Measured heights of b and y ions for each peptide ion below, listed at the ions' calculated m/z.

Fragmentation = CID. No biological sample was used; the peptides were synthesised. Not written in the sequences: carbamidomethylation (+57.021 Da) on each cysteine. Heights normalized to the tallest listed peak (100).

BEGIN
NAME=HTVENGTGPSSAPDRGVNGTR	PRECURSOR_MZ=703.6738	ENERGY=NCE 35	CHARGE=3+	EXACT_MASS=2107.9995
#m/z,相対強度 [%],帰属
935.954,100,y19++
986.478,47,y20++
886.420,39,y18++
821.898,24,y17++
380.215,16,y7++
764.877,14,y16++
685.842,10,y14++
239.114,8,b2
657.331,6,y13++
736.366,6,y15++
370.172,4,b7++
759.422,4,y7
276.167,2,y2
467.225,2,b4
486.254,2,y9++
581.268,2,b5
603.321,2,y6
967.951,2,b20++
END

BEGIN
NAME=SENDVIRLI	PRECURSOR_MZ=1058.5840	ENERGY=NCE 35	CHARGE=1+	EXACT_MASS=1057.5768
#m/z,相対強度 [%],帰属
613.440,100,y5
842.509,88,y7
814.405,64,b7
927.489,28,b8
545.220,12,b5
514.371,10,y4
728.466,9,y6
446.152,7,b4
658.304,5,b6
401.287,4,y3
971.552,3,y8
END

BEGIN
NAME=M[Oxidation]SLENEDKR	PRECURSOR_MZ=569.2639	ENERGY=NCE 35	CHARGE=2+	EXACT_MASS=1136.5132
#m/z,相対強度 [%],帰属
303.214,100,y2
835.314,67,b7
661.326,33,y5
790.369,31,y6
903.453,19,y7
963.409,16,b8
175.119,14,y1
348.159,13,b3
452.230,13,y7++
477.201,13,b4
235.075,11,b2
547.283,11,y4
418.241,7,y3
495.746,6,y8++
720.287,6,b6
990.485,6,y8
591.244,4,b5
395.688,3,y6++
331.167,1,y5++
482.208,1,b8++
END

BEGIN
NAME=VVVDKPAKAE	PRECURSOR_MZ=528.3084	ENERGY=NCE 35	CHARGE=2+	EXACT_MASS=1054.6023
#m/z,相対強度 [%],帰属
429.240,100,y8++
857.473,76,y8
478.774,53,y9++
515.282,32,y5
758.404,28,y7
643.377,26,y6
199.144,24,b2
837.519,21,b8
454.782,16,b9++
413.239,15,b4
219.098,7,y2
298.213,5,b3
322.192,5,y6++
271.171,3,b5++
347.193,3,y3
379.706,3,y7++
541.334,3,b5
908.556,3,b9
418.230,2,y4
419.263,2,b8++
709.424,2,b7
END

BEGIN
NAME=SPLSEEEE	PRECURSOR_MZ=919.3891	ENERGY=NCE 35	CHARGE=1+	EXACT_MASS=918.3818
#m/z,相対強度 [%],帰属
772.336,100,b7
643.293,57,b6
514.251,20,b5
622.220,18,y5
735.304,8,y6
832.357,7,y7
298.176,5,b3
385.208,4,b4
END

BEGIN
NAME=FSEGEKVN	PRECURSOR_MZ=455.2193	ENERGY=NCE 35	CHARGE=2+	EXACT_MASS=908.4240
#m/z,相対強度 [%],帰属
675.331,100,y6
546.288,74,y5
235.108,49,b2
777.378,32,b7
762.363,21,y7
364.150,19,b3
360.224,14,y3
381.685,9,y7++
489.267,9,y4
133.061,5,y1
232.129,5,y2
338.169,5,y6++
421.172,5,b4
678.309,5,b6
389.193,4,b7++
550.214,4,b5
END

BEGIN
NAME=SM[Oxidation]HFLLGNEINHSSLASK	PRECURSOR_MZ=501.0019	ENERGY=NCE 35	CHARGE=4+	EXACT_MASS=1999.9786
#m/z,相対強度 [%],帰属
628.815,100,y12++
685.357,45,y13++
457.241,24,y13+++
600.304,24,y11++
478.762,19,y9++
632.286,18,b5
373.189,16,b6++
543.283,12,y10++
316.647,11,b5++
745.370,8,b6
401.699,7,b7++
419.546,6,y12+++
422.220,6,y8++
523.242,5,b9++
589.644,5,y16+++
400.539,4,y11+++
519.202,4,b4
470.559,3,b12+++
592.330,3,y6
802.392,3,b7
305.182,2,y3
365.198,2,y7++
418.266,2,y4
458.721,2,b8++
638.656,2,y17+++
372.134,1,b3
589.954,1,b16+++
729.389,1,y7
END

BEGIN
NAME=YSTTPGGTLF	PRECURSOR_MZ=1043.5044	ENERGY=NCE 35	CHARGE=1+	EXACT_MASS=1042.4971
#m/z,相対強度 [%],帰属
591.314,100,y6
878.425,15,b9
692.361,11,y7
793.409,5,y8
765.341,4,b8
380.218,2,y3
607.272,1,b6
664.294,1,b7
END

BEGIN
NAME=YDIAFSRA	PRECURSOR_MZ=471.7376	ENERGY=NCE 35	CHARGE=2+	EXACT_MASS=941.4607
#m/z,相対強度 [%],帰属
463.219,100,b4
551.294,95,y5
427.214,90,b7++
480.257,89,y4
664.378,70,y6
279.098,53,b2
392.182,51,b3
333.188,50,y3
610.287,13,b5
246.156,7,y2
779.405,5,y7
853.420,5,b7
390.206,3,y7++
697.319,3,b6
240.632,2,y4++
END